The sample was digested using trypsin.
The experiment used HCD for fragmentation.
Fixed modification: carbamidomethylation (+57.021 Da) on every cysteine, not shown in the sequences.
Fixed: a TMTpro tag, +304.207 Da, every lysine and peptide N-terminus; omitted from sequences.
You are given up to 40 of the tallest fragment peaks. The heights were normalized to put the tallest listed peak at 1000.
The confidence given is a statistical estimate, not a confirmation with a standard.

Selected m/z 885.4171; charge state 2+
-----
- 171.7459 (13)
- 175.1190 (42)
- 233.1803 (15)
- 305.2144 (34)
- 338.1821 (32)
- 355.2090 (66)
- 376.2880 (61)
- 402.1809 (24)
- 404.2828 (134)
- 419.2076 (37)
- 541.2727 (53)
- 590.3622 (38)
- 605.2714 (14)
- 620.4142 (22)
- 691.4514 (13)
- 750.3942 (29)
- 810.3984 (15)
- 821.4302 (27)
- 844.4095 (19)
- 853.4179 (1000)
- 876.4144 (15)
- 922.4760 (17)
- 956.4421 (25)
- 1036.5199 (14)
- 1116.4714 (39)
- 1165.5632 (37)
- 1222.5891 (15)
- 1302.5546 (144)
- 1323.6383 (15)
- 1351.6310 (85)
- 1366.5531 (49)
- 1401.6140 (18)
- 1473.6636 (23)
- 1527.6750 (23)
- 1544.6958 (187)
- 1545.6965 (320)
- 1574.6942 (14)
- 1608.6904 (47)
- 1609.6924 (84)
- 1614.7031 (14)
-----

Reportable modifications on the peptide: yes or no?
Yes. Modification entry: oxidation on M11.

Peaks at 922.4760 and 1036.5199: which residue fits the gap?
Gap 114.0439: asparagine (N), residue mass 114.0429.

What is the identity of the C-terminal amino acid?
Arginine (R)

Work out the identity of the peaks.
mz,ion
175.1190,y(1) +R
419.2076,y(3) +PM[Oxidation]
605.2714,y(5) +GE
1366.5531,y(11)
404.2828,b(1) +V
590.3622,b(2) +W
750.3942,b(3) +C
821.4302,b(4) +A
922.4760,b(5) +T
1036.5199,b(6) +N
1165.5632,b(7) +E
1222.5891,b(8) +G
1351.6310,b(9) +E
355.2090,y(3)-CH4SO
402.1809,y(3)-NH3
541.2727,y(5)-CH4SO
956.4421,y(9)-CH4SO
1116.4714,y(10)-CH4SO
1302.5546,y(11)-CH4SO
376.2880,a(1)
1323.6383,a(9)
853.4179,parent-CH4SO++
876.4144,parent-H2O++
305.2144,tag ion

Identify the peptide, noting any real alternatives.
1. VWCATNEGEPM[Oxidation]R, 99%

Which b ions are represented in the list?
b1, b2, b3, b4, b5, b6, b7, b8 and b9.